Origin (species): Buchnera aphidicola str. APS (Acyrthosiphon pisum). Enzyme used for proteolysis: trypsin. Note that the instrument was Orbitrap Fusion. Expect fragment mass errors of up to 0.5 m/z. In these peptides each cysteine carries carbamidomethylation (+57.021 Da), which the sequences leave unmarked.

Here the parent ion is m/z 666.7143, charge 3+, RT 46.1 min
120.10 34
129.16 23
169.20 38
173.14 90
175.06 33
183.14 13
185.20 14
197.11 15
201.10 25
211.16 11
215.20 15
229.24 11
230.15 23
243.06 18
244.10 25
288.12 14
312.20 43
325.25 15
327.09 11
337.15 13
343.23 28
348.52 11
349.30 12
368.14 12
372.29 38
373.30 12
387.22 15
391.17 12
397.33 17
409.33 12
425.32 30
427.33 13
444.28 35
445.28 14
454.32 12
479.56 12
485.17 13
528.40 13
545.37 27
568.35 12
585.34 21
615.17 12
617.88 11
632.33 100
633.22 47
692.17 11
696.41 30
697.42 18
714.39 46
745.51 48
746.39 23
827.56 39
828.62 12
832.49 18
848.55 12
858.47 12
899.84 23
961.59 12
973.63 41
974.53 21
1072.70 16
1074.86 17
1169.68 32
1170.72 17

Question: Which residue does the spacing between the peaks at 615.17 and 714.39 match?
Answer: gap=99.22; residue=valine (V); residue mass=99.07

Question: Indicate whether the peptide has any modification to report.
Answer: Negative.

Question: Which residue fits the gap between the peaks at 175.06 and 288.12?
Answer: The gap comes to 113.06. The residue that fits is leucine or isoleucine (L/I), residue mass 113.08.

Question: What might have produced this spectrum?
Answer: EERISVLDLRLSELGLR - 95%

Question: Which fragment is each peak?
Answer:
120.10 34 none
129.16 23 none
169.20 38 none
173.14 90 y3^2
175.06 33 y1
183.14 13 none
185.20 14 none
197.11 15 none
201.10 25 none
211.16 11 none
215.20 15 none
229.24 11 none
230.15 23 none
243.06 18 none
244.10 25 none
288.12 14 y2
312.20 43 none
325.25 15 none
327.09 11 none
337.15 13 none
343.23 28 none
348.52 11 none
349.30 12 none
368.14 12 none
372.29 38 none
373.30 12 none
387.22 15 a3
391.17 12 none
397.33 17 none
409.33 12 none
425.32 30 none
427.33 13 none
444.28 35 none
445.28 14 none
454.32 12 none
479.56 12 none
485.17 13 none
528.40 13 b4 or b9^2
545.37 27 none
568.35 12 none
585.34 21 none
615.17 12 b5
617.88 11 none
632.33 100 none
633.22 47 none
692.17 11 none
696.41 30 b6-18
697.42 18 b6-18 iso1
714.39 46 b6
745.51 48 none
746.39 23 none
827.56 39 b7 or b14^2
828.62 12 none
832.49 18 none
848.55 12 none
858.47 12 none
899.84 23 none
961.59 12 none
973.63 41 none
974.53 21 none
1072.70 16 none
1074.86 17 none
1169.68 32 none
1170.72 17 none

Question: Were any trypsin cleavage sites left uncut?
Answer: The number of missed sites is 2: after R3 and R10.